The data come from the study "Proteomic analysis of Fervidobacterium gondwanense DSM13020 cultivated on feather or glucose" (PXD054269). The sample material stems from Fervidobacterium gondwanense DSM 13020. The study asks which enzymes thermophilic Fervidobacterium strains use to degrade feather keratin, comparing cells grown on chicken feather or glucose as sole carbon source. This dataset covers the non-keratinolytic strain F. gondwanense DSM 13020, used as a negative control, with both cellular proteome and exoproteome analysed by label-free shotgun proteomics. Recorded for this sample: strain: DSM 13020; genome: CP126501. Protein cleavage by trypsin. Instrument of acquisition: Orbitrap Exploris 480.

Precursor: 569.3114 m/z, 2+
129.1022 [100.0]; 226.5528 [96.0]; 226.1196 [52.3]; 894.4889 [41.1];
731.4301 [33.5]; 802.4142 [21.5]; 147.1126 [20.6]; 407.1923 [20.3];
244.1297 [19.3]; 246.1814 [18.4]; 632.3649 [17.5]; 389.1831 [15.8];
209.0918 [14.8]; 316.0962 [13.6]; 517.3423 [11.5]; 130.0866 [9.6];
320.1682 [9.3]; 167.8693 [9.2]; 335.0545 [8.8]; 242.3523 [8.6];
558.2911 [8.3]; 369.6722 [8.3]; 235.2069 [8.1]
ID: DKYVDATVVK - 0.99
Mods: none
Monoisotopic mass: 1136.6077 Da
Mass error: +0.4 ppm
Share of listed intensity explained: 62%
Bond coverage: 5 of 9
Protein match: Aminomethyltransferase (gcvT, A0A1M7SI14)
Protein positions: 409-418
Taxon: Fervidobacterium gondwanense
Measured neutral mass: 1136.608 Da
Order not fixed by the main ion series: D1-K2, D5-V8
Fragment assignments:
147.11  y1
246.18  y2
632.36  y6
731.43  y7
894.49  y8
244.13  b2
407.19  b3
129.10  y1-H2O
130.09  y1-NH3
226.12  b2-H2O
389.18  b3-H2O